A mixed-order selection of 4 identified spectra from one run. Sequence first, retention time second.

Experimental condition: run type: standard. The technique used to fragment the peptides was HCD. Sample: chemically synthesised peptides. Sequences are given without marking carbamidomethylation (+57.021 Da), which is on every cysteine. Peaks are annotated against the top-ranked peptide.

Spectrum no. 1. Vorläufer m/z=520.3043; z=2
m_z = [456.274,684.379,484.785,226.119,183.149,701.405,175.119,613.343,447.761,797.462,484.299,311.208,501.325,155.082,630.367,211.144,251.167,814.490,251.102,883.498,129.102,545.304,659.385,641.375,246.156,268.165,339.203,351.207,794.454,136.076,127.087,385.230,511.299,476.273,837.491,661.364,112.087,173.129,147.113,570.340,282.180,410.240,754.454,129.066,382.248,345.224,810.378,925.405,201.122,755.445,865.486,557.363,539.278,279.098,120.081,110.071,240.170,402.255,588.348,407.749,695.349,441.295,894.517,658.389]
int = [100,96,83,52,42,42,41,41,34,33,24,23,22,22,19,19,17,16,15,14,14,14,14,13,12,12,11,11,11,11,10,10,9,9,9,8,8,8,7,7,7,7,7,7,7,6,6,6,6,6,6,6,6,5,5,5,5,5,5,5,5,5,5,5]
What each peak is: 456.274 is y8++, 684.379 is y6-NH3, 484.785 is y9++, 226.119 is b3, 183.149 is int PL-CO, 701.405 is y6, 175.119 is y1, 613.343 is y5-NH3, 447.761 is y8-NH3++, 797.462 is y7-NH3, 484.299 is y4-NH3, 311.208 is a4, 501.325 is y4, 155.082 is int GP, 630.367 is y5, 211.144 is int PL, 814.490 is y7, 246.156 is y2, 268.165 is int GPL, 339.203 is b4, 351.207 is y6++, 794.454 is b8, 127.087 is int GP-CO, 385.230 is y3-NH3, 511.299 is parent-H2O++, 476.273 is y9-NH3++, 837.491 is a9, 112.087 is immonium R-NH3, 282.180 is int PLA, 410.240 is b5, 129.066 is b2, 382.248 is a5, 865.486 is b9, 539.278 is b6, 402.255 is y3, 407.749 is y7++, 894.517 is y8-NH3
Rank 1: AGPLAEVRAR
Estimated confidence: confident
Lower-ranked matches: nothing close
RT (min): 21.9

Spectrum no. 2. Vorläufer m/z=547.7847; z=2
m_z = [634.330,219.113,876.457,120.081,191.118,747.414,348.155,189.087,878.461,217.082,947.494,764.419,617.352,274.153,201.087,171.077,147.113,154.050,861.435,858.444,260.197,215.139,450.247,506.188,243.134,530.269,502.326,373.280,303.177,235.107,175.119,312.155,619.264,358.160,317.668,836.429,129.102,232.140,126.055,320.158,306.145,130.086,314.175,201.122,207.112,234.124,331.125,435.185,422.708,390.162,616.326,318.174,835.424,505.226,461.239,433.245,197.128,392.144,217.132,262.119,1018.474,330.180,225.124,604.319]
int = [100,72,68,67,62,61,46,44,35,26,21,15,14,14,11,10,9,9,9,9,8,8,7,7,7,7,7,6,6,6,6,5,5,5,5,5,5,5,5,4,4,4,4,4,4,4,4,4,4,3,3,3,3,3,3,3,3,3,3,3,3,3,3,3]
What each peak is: 634.330 is y6, 219.113 is b2, 876.457 is y8, 120.081 is immonium F, 191.118 is a2, 747.414 is y7, 348.155 is b3, 947.494 is y9, 274.153 is y5++, 201.087 is int AE, 858.444 is y8-H2O, 215.139 is int EL-CO, 450.247 is y4, 243.134 is int EL, 303.177 is y3, 175.119 is y1, 317.668 is y6++, 232.140 is y2, 320.158 is a3, 201.122 is int LS, 616.326 is y6-H2O, 461.239 is b4, 433.245 is a4, 225.124 is int EL-H2O
Rank 1: FAELSPFAGR
Estimated confidence: confident
Lower-ranked matches: nothing close
RT (min): 38.5

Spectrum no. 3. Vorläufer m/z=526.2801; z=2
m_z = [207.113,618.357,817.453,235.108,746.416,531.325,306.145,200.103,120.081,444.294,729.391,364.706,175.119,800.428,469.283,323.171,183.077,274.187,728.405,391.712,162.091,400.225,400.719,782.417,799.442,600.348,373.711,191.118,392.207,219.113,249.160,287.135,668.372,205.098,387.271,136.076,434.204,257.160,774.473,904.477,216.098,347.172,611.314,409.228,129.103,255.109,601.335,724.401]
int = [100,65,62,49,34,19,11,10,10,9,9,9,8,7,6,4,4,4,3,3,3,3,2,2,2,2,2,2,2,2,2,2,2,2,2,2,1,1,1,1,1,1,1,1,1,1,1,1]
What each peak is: 207.113 is a2, 618.357 is y6, 817.453 is y8, 235.108 is b2, 746.416 is y7, 531.325 is y5, 306.145 is b3, 200.103 is int AQ, 120.081 is immonium F, 444.294 is y4, 729.391 is y7-NH3, 364.706 is y7-H2O++, 175.119 is y1, 800.428 is y8-NH3, 274.187 is y2, 728.405 is y7-H2O, 400.225 is y8-H2O++, 400.719 is y8-NH3++, 799.442 is y8-H2O, 600.348 is y6-H2O, 373.711 is y7++, 191.118 is int FA-CO, 219.113 is int FA, 287.135 is int AQS, 387.271 is y3, 434.204 is b4, 257.160 is y2-NH3, 216.098 is int QS, 347.172 is int FAQ, 409.228 is y8++, 601.335 is y6-NH3
Rank 1: SFAQSSGLVR
Estimated confidence: confident
Lower-ranked matches: nothing close
RT (min): 27.4

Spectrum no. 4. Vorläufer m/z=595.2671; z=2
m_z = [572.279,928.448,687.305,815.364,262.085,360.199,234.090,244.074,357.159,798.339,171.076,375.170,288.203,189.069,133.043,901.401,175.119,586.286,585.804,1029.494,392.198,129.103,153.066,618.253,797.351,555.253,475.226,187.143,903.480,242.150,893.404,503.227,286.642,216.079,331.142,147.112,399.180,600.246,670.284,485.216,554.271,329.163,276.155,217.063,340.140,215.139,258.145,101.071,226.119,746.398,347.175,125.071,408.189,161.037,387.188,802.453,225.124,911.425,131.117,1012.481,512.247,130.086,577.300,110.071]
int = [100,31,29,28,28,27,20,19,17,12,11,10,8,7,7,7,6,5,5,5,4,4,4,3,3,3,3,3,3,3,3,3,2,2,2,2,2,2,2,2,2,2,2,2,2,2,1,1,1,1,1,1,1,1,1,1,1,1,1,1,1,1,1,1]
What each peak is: 572.279 is y5, 928.448 is y8, 687.305 is y6, 815.364 is y7, 262.085 is b2, 360.199 is y3, 234.090 is a2, 244.074 is b2-H2O, 357.159 is b3-H2O, 798.339 is y7-NH3, 375.170 is b3, 133.043 is a1, 175.119 is y1, 1029.494 is y9, 618.253 is b5, 797.351 is y7-H2O, 555.253 is y5-NH3, 475.226 is y4, 187.143 is int TL-CO, 242.150 is int LQ, 503.227 is b4, 286.642 is y5++, 399.180 is y7-H2O++, 600.246 is b5-H2O, 670.284 is y6-NH3, 485.216 is b4-H2O, 554.271 is y5-H2O, 215.139 is int TL, 101.071 is immonium Q, 347.175 is a3, 408.189 is y7++, 911.425 is y8-NH3
Rank 1: CTLQDPDGQR
Estimated confidence: confident
Lower-ranked matches: nothing close
RT (min): 17.6